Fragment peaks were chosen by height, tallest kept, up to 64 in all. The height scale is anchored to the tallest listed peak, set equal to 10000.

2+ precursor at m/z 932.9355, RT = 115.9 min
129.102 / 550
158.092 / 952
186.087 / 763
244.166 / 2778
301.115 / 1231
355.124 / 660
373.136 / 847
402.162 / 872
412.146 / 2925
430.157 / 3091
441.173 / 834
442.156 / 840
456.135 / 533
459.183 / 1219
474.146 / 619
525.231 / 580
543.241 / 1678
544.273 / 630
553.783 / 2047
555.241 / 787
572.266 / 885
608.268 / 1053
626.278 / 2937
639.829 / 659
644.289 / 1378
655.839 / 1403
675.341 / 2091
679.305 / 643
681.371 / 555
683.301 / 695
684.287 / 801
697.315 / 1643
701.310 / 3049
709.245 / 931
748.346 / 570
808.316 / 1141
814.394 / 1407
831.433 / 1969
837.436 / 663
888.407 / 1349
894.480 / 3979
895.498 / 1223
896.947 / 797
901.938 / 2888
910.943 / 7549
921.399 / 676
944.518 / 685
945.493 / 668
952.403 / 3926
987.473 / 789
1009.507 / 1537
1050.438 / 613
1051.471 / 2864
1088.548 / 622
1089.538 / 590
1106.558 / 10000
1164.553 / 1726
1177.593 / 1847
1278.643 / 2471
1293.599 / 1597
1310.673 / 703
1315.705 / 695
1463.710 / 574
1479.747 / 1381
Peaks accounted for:
y2 +PK: 244.17
y7: 748.35
y9 +GM[Oxidation]: 952.40
y10 +V: 1051.47
y11 +I: 1164.55
y12 +E: 1293.60
y14 +GL: 1463.71
b2 +[Carbamidomethyl]-GA: 186.09
b3 +D: 301.12
b4 +T: 402.16
b5 +G: 459.18
b6 +L: 572.27
b7 +E: 701.31
b8 +I: 814.39
y1-H2O: 129.10
y9-CH4SO: 888.41
y10-CH4SO: 987.47
b5-H2O: 441.17
b7-H2O: 683.30
a2: 158.09
a6: 544.27
Suggested sequence: [Carbamidomethyl]-GADTGLEIVGM[Oxidation]NSTSDPK
Certainty: 0.60
Not ruled out: none close
Precursor neutral mass: 1863.856 Da

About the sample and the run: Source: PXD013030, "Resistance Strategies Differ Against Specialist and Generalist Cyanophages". Conditions of this sample: organism: Synechococcus; treatment: cyanophage infection. Proteins were subjected to digestion with trypsin. Spectra were recorded on Q Exactive using HCD fragmentation.